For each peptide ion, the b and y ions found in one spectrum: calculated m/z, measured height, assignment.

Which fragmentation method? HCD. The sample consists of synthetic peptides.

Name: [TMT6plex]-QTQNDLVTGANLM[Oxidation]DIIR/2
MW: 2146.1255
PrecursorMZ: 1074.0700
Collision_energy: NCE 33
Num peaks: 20
175.119 44 y1+
288.203 11 y2+
358.229 67 b1+
401.287 72 y3+
459.276 22 b2+
516.314 11 y4+
587.335 22 b3+
701.378 17 b4+
816.405 100 b5+
890.476 6 y7+
929.489 44 b6+
1018.535 6 y9+
1028.557 61 b7+
1119.583 17 y10+
1129.605 17 b8+
1186.627 6 b9+
1218.651 6 y11+
1257.664 11 b10+
1331.735 17 y12+
1371.707 6 b11+

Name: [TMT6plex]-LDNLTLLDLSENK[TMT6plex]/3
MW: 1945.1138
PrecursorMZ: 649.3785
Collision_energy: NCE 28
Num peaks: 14
353.700 7 y4++
376.276 33 y1+
410.242 6 y5++
490.319 74 y2+
619.361 59 y3+
631.364 39 y9++
685.408 27 b4+
706.393 100 y4+
786.456 52 b5+
819.477 19 y5+
899.540 45 b6+
934.504 26 y6+
1047.588 8 y7+
1127.651 44 b8+

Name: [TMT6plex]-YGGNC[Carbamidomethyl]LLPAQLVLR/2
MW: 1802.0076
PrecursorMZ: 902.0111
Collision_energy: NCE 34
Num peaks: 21
175.119 35 y1+
393.234 36 b1+
450.255 12 b2+
500.355 5 y4+
507.276 6 b3+
621.319 16 b4+
699.451 6 y6+
781.350 23 b5+
796.504 52 y7+
894.434 36 b6+
909.588 23 y8+
1007.518 100 b7+
1022.672 9 y9+
1175.608 10 b9+
1182.703 9 y10+
1296.746 6 y11+
1303.667 8 b10+
1353.767 8 y12+
1410.789 29 y13+
1515.819 7 b12+
1628.903 8 b13+

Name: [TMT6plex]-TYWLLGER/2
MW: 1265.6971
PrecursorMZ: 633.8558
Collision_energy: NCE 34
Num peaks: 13
175.119 100 y1+
331.218 21 b1+
361.183 11 y3+
474.267 9 y4+
494.281 22 b2+
587.351 12 y5+
680.361 58 b3+
773.430 12 y6+
793.445 62 b4+
906.529 27 b5+
936.494 23 y7+
963.550 12 b6+
1092.593 26 b7+

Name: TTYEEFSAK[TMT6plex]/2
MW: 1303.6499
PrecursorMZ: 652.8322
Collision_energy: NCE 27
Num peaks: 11
203.103 16 b2+
376.276 49 y1+
447.313 53 y2+
495.209 14 b4+
534.345 100 y3+
551.785 11 y7++
624.251 12 b5+
681.413 81 y4+
810.456 44 y5+
939.498 29 y6+
1102.562 10 y7+

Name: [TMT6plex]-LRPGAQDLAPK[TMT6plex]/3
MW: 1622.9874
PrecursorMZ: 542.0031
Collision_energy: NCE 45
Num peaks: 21
237.168 16 y2++
250.181 1 b2++
298.708 1 b3++
327.218 6 b4++
362.737 4 b5++
376.276 61 y1+
426.766 15 b6++
473.328 88 y2+
484.280 100 b7++
499.355 4 b2+
540.822 4 b8++
544.366 14 y3+
576.340 2 b9++
653.430 5 b4+
657.450 4 y4+
724.467 7 b5+
772.477 2 y5+
852.525 3 b6+
967.552 35 b7+
1080.636 4 b8+
1151.673 1 b9+

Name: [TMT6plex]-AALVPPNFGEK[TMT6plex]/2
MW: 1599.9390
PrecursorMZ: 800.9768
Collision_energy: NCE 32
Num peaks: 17
301.207 13 b1+
372.244 28 b2+
376.276 12 y1+
460.756 4 y6++
485.328 86 b3+
505.318 3 y2+
509.282 36 y7++
562.340 8 y3+
584.397 100 b4+
681.450 1 b5+
709.408 5 y4+
823.451 6 y5+
920.504 11 y6+
1017.557 78 y7+
1116.625 6 y8+
1229.709 1 y9+
1300.746 2 y10+

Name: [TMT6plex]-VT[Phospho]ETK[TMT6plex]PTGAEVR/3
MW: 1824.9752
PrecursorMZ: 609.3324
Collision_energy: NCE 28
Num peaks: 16
175.119 22 y1+
274.187 100 y2+
329.239 10 b1+
474.267 2 y4+
510.253 13 b2+
531.289 3 y5+
543.827 9 y8++
549.304 31 b5++
594.351 26 y9++
632.336 3 y6+
639.295 5 b3+
658.872 45 y10++
712.384 5 b9++
729.389 21 y7+
776.905 42 b10++
826.439 10 b11++